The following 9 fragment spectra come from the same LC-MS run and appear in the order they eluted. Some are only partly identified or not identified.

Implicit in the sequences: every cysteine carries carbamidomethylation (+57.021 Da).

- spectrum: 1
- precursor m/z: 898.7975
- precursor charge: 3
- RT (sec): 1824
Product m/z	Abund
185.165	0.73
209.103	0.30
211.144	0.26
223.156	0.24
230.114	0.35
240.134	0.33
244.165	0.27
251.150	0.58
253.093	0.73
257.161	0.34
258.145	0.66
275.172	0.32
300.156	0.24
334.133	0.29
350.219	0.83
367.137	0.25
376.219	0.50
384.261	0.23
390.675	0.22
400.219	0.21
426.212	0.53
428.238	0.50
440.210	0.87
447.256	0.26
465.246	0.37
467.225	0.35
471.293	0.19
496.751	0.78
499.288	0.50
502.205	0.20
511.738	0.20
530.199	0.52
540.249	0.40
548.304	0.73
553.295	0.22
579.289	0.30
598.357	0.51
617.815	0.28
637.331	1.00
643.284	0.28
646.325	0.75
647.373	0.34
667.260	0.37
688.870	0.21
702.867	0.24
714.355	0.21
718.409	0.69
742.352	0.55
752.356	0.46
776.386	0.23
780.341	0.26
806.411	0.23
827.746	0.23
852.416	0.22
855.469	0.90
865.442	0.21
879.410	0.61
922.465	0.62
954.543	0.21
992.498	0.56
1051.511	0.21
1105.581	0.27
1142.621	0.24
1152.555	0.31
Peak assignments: 275.172 y2, 376.219 y3, 447.256 y4, 548.304 y5, 647.373 y6, 718.409 y7, 855.469 y8, 428.238 y8(2+), 954.543 y9, 1142.621 y11, 827.746 y22(3+), 865.442 y23(3+), 350.219 b3, 465.246 b4, 579.289 b5, 742.352 b6, 879.410 b7, 440.210 b7(2+), 992.498 b8, 496.751 b8(2+), 1105.581 b9, 553.295 b9(2+), 617.815 b10(2+), 646.325 b11(2+), 702.867 b12(2+), 776.386 b13(2+), 257.161 y2-18, 258.145 y2-17, 185.165 a2, 714.355 a6, 209.103 internal HA, 223.156 internal IH-28, 230.114 internal TQ, 251.150 internal IH, 253.093 internal HD, 300.156 internal IEG, 367.137 internal HDN, 530.199 internal HDNY
Hits: {"VIHDNYHIIEGLM(ox)STVHAVTATQK isolated at M+1": "99%"}
Modifications: oxidation on M13 | Chemical formula: C118H189N33O37S | Calculated mass: 2692.3643 Da | Explained intensity: 66% | Cleavages seen: 21 of 23

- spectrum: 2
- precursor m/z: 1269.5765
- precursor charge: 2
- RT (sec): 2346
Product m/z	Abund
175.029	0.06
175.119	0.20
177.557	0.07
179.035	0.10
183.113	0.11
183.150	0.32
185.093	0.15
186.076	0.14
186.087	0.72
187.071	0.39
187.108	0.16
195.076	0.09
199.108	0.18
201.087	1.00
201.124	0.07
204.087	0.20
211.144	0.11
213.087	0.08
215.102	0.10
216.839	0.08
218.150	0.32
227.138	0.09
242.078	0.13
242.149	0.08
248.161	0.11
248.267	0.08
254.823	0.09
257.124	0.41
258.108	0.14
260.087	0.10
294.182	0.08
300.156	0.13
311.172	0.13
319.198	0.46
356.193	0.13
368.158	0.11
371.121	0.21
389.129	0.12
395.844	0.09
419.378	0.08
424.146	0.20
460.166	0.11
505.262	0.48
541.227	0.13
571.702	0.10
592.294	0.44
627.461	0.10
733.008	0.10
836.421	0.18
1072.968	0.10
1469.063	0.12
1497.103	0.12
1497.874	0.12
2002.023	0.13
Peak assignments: 218.150 y2, 319.198 y3, 505.262 y5, 592.294 y6, 836.421 y8, 201.087 b2, 258.108 b3, 460.166 b5, 201.124 y2-17, 541.227 b6-18, 242.078 internal GSD-18, 260.087 internal GSD, 389.129 internal EGSD
Hits: {"AEGSDVAN(deam)AVLDGNDCIMLSGETAK": "45%", "AEGSDVANAVLDGN(deam)DCIMLSGETAK": "25%", "AEGSDVANAVLDGNDCIMLSGETAK isolated at M+1": "20%"}
A deamidated peptide is hard to tell from a heavier isotope of the unmodified one.

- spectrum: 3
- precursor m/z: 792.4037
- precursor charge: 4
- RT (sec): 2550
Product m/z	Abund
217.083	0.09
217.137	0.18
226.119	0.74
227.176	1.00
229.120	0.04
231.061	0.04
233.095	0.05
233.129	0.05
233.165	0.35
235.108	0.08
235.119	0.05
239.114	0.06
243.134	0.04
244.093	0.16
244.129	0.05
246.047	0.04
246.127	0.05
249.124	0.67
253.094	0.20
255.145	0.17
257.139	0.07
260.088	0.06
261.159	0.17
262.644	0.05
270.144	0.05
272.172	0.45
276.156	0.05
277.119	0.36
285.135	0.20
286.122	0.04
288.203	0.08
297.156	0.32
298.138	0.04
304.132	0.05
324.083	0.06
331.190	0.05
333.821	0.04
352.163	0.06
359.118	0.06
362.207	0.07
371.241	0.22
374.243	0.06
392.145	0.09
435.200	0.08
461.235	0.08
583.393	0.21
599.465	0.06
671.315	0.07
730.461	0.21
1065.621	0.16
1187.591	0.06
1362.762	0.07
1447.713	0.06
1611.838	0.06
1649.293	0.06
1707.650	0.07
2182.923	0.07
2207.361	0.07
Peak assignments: 272.172 y2, 371.241 y3, 583.393 y5, 730.461 y6, 1065.621 y9, 227.176 b2, 374.243 b3, 1447.713 b25(2+), 255.145 y2-17, 270.144 internal APT, 297.156 internal PQA, 352.163 internal HDV, 359.118 internal DDQ, 392.145 internal FED
Hits: {"ILFEDDQCIAFHDVTPQAPTHFLVVPR isolated at M+1": "85%"}
Modifications: only the fixed ones | Chemical formula: C145H217N37O41S | Calculated mass: 3164.5753 Da | Explained intensity: 38% | Cleavages seen: 7 of 26

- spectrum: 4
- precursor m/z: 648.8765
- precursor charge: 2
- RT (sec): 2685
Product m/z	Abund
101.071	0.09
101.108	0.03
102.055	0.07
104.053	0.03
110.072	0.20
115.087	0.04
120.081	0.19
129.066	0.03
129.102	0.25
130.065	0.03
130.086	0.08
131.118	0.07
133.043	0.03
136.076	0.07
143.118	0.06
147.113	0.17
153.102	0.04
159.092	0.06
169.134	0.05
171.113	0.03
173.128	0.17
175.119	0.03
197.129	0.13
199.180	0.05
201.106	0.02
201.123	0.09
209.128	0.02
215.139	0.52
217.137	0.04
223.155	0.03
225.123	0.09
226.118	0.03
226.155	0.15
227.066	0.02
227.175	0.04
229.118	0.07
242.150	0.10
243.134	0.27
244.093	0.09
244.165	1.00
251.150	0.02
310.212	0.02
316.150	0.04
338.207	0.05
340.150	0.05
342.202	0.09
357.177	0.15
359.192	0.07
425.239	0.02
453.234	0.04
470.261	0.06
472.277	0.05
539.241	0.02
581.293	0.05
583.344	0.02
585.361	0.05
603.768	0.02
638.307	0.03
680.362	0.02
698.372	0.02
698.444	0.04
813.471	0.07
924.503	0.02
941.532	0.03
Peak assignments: 147.113 y1, 244.165 y2, 359.192 y3, 472.277 y4, 585.361 y5, 698.444 y6, 813.471 y7, 941.532 y8, 243.134 b2, 129.102 y1-18, 130.086 y1-17, 226.155 y2-18, 924.503 y8-17, 225.123 b2-18, 338.207 b3-18, 581.293 b5-18, 102.055 a1, 215.139 a2, 199.180 internal LL-28, 201.123 internal N(deam)L-28, 227.175 internal LL, 229.118 internal N(deam)L, 242.150 internal LQ, 244.093 internal QN(deam), 342.202 internal N(deam)LI, 357.177 internal LQN(deam), 470.261 internal LLQN(deam), 101.071 Imm-Q, 101.108 Imm-K
Hits: {"ELLQN(deam)LILDPK": "98%"}
Modifications: deamidation on N5 | Chemical formula: C59H101N13O19 | Calculated mass: 1295.7337 Da | Explained intensity: 69% | Cleavages seen: 9 of 10

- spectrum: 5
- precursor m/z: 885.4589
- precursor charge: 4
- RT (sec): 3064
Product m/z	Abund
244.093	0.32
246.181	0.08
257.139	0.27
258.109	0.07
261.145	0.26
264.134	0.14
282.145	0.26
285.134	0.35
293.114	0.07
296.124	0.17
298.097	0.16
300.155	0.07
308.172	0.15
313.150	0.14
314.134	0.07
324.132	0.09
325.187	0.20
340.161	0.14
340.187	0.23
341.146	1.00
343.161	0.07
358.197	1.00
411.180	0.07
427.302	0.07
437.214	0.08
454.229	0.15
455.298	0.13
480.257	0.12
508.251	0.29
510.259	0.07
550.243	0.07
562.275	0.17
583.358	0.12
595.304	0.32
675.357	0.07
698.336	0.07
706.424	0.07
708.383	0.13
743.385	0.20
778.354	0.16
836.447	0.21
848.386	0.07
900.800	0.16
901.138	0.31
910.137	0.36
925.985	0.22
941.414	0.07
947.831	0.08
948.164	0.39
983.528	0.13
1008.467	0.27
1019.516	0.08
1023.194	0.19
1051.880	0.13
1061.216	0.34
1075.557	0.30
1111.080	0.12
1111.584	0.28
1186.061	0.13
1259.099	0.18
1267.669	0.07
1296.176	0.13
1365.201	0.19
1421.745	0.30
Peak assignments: 261.145 y2, 358.197 y3, 698.336 y6, 455.298 b4, 583.358 b5, 743.385 b6, 925.985 b15(2+), 1075.557 b18(2+), 1111.080 b19(2+), 1267.669 b22(2+), 1296.176 b23(2+), 910.137 b24(3+), 947.831 b25(3+), 1023.194 b27(3+), 1061.216 b28(3+), 340.187 y3-18, 454.229 y4-18, 325.187 b3-17, 427.302 a4, 258.109 internal ADA, 300.155 internal LAD, 308.172 internal GHI, 324.132 internal EGH, 341.146 internal PQ(deam)N, 437.214 internal EGHI, 1111.584 b19(2+) 13C
Hits: {"KVNIQCPIECLRPELLADALAEGHIPQ(deam)NPLE": "55%", "KVNIQCPIECLRPELLADALAEGHIPQN(deam)PLE": "30%"}
The peaks do not settle the modification site.

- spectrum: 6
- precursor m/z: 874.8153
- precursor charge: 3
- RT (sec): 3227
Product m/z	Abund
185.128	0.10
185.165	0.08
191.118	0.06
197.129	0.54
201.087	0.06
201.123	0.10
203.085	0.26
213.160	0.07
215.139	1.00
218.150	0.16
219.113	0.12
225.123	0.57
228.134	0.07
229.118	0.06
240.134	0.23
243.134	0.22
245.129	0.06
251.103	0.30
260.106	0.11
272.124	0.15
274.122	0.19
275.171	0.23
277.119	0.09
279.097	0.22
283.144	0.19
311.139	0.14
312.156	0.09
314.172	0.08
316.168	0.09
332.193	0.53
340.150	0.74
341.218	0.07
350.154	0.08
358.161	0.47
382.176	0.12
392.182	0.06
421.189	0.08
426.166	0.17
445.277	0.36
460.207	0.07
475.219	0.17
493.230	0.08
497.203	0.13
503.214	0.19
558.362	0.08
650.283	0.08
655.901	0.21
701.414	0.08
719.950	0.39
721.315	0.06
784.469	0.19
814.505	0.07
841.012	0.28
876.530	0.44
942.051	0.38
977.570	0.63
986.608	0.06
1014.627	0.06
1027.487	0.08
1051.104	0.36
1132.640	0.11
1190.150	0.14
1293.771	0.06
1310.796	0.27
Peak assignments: 218.150 y2, 275.171 y3, 332.193 y4, 445.277 y5, 558.362 y6, 986.608 y10, 1310.796 y13, 655.901 y13(2+), 719.950 y14(2+), 784.469 y15(2+), 841.012 y16(2+), 876.530 y17(2+), 942.051 y18(2+), 977.570 y19(2+), 1051.104 y20(2+), 1132.640 y21(2+), 1190.150 y22(2+), 243.134 b2, 358.161 b3, 201.123 y2-17, 1293.771 y13-17, 225.123 b2-18, 340.150 b3-18, 503.214 b4-18, 650.283 b5-18, 721.315 b6-18, 215.139 a2, 185.128 internal AL, 191.118 internal FA-28, 203.085 internal AM, 219.113 internal FA, 228.134 internal LGG, 229.118 internal LD, 245.129 internal PF, 251.103 internal DY-28, 274.122 internal AMA, 279.097 internal DY, 283.144 internal YF-28, 311.139 internal YF, 314.172 internal ALE, 316.168 internal MAL, 341.218 internal ILGG, 350.154 internal FAM, 382.176 internal YFA, 392.182 internal LDY, 421.189 internal FAMA, 426.166 internal DYF, 497.203 internal DYFA
Hits: {"ELDYFAMALEKPARPFLAILGGAK isolated at M+1": "99%"}
Modifications: none | Chemical formula: C123H193N29O32S | Calculated mass: 2620.4087 Da | Explained intensity: 84% | Cleavages seen: 16 of 23

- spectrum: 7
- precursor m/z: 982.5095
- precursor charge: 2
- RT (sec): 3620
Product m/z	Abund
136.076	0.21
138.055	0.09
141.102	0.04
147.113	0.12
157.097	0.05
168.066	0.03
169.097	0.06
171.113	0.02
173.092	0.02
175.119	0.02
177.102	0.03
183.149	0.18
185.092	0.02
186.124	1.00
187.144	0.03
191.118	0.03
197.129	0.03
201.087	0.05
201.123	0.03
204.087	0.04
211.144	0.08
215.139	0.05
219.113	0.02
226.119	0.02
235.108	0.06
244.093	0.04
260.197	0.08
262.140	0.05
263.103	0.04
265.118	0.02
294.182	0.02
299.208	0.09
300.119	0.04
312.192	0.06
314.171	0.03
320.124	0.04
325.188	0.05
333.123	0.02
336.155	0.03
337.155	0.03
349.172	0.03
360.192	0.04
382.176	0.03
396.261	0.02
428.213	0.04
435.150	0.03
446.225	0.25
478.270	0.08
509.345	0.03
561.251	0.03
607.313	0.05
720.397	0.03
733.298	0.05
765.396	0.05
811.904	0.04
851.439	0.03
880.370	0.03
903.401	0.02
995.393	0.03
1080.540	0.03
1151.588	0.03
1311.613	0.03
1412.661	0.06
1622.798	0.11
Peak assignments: 147.113 y1, 260.197 y2, 478.270 y4, 607.313 y5, 720.397 y6, 851.439 y7, 1080.540 y9, 1151.588 y10, 1311.613 y11, 1412.661 y12, 1622.798 y14, 811.904 y14(2+), 157.097 b1, 325.188 b3-17, 186.124 a2, 173.092 internal AT, 183.149 internal PI-28, 187.144 internal IT-28, 197.129 internal IT-18, 211.144 internal PI, 215.139 internal IT, 294.182 internal PIT-18, 312.192 internal PIT, 333.123 internal TCA, 396.261 internal GKPI
Hits: {"(carb)-IGKPITCATQMLESMIK": "90%"}
Modifications: carbamylation on the N-terminus | Chemical formula: C83H146N22O26S3 | Calculated mass: 1962.9941 Da | Explained intensity: 56% | Cleavages seen: 12 of 16

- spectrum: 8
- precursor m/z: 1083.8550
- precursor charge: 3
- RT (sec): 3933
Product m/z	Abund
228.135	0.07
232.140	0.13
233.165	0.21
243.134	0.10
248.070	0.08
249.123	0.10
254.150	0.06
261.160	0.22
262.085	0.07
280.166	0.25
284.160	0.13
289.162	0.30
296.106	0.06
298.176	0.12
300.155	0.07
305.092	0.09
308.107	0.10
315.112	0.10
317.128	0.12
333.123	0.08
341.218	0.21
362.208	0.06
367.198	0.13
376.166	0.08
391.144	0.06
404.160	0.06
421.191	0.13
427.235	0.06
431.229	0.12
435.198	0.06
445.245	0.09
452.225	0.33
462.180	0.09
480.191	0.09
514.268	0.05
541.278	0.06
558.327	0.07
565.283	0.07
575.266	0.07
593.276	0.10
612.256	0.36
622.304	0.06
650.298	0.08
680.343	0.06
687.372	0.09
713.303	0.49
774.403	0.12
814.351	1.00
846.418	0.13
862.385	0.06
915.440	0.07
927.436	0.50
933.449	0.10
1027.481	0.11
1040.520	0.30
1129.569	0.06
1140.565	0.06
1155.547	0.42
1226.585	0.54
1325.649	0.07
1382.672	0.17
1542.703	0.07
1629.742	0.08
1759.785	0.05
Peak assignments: 232.140 y2, 289.162 y3, 452.225 y4, 612.256 y5, 713.303 y6, 814.351 y7, 927.436 y8, 1040.520 y9, 1155.547 y10, 1226.585 y11, 1325.649 y12, 1382.672 y13, 1542.703 y14, 1629.742 y15, 261.160 b2, 421.191 b3, 593.276 b5, 650.298 b6, 846.418 b8, 933.449 b9, 1129.569 b11, 435.198 y4-17, 575.266 b5-18, 915.440 b9-18, 233.165 a2, 565.283 a5, 622.304 a6, 228.135 internal GVA, 243.134 internal LE, 248.070 internal SC, 249.123 internal TF, 254.150 internal GPV, 262.085 internal CT, 280.166 internal PVT-18, 284.160 internal PVS, 298.176 internal PVT, 300.155 internal ADL, 305.092 internal SCG, 308.107 internal FC, 315.112 internal CTA-18, 317.128 internal CGV, 333.123 internal CTA, 362.208 internal TFL, 404.160 internal SCGV, 445.245 internal PVTF, 480.191 internal FCTA, 558.327 internal PVTFL, 687.372 internal PVTFLE
Hits: {"IFCTAGPVSPVTFLESCGVADLITTCYGGR isolated at M+1": "99%"}
Modifications: only the fixed ones | Chemical formula: C142H222N36O45S3 | Calculated mass: 3247.5352 Da | Explained intensity: 85% | Cleavages seen: 21 of 29

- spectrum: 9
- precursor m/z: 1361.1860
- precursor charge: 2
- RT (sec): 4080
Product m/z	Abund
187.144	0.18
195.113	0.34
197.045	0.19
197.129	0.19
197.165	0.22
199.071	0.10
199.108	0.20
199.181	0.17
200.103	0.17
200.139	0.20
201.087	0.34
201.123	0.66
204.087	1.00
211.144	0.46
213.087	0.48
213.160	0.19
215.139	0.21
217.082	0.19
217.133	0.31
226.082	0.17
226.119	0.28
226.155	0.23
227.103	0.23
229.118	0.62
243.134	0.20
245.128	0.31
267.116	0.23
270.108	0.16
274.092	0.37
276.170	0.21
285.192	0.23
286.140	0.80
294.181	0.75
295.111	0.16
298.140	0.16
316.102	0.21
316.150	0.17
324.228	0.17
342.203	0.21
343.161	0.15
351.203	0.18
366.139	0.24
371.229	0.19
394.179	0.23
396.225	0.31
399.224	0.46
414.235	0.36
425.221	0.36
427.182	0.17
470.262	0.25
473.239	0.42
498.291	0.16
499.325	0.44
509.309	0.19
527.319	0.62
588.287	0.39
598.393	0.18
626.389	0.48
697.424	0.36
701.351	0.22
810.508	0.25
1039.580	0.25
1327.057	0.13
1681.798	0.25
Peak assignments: 294.181 y2, 425.221 y3, 588.287 y4, 1681.798 y13, 285.192 b3, 414.235 b4, 527.319 b5, 626.389 b6, 697.424 b7, 810.508 b8, 1039.580 b10, 276.170 y2-18, 396.225 b4-18, 509.309 b5-18, 499.325 a5, 598.393 a6, 286.140 internal GVE, 342.203 internal VEI, 343.161 internal IND, 394.179 internal YMV, 399.224 internal GVEI, 473.239 internal DPFI, 701.351 internal PFIDLD
Hits: {"KGVEIVAINDPFIDLDYMVYMFK isolated at M+1": "85%", "KGVEIVAIN(deam)DPFIDLDYMVYMFK": "5%"}
A deamidated peptide is hard to tell from a heavier isotope of the unmodified one.
Modifications: none | Chemical formula: C128H194N26O35S2 | Calculated mass: 2719.3641 Da | Explained intensity: 43% | Cleavages seen: 10 of 22

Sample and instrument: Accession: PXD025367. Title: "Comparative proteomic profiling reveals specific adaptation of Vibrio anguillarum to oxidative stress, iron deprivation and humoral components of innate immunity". Sample details: organism: Vibrio anguillarum. enzyme=trypsin. Instrument = Q Exactive; fragmentation = HCD.